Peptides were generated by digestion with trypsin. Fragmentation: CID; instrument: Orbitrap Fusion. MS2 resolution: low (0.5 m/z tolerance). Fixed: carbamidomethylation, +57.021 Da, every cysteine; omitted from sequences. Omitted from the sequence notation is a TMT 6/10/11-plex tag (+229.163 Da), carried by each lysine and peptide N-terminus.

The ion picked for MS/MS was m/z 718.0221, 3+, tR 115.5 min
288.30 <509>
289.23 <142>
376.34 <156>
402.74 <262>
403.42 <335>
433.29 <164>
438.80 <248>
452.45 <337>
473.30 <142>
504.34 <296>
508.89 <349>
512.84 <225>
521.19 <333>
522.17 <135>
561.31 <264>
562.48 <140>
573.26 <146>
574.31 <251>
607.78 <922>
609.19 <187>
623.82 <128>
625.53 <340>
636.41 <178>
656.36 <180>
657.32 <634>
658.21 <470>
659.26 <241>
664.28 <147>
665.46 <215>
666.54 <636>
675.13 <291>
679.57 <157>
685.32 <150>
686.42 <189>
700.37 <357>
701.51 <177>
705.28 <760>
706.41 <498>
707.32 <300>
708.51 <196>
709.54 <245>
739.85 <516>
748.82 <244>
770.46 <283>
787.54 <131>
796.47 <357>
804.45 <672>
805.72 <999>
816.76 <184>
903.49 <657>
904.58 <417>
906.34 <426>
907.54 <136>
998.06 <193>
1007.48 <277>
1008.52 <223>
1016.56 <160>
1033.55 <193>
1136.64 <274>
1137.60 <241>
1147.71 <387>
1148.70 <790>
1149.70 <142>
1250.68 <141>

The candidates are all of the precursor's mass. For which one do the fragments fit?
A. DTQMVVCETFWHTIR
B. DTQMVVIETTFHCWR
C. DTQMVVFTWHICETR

Candidate B: DTQMVVIETTFHCWR.

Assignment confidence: very strong
Assigned peaks:
504.34	y7 2+
508.89	b7 2+
521.19	y3
522.17	y3 M+1
573.26	b8 2+
574.31	b3
623.82	b9 2+
625.53	y9 2+
658.21	y4
659.26	y4 M+1
665.46	b10-H2O 2+
675.13	y10 2+
705.28	b4
804.45	b5
903.49	b6
906.34	y6
1007.48	y7
1008.52	y7 M+1
1016.56	b7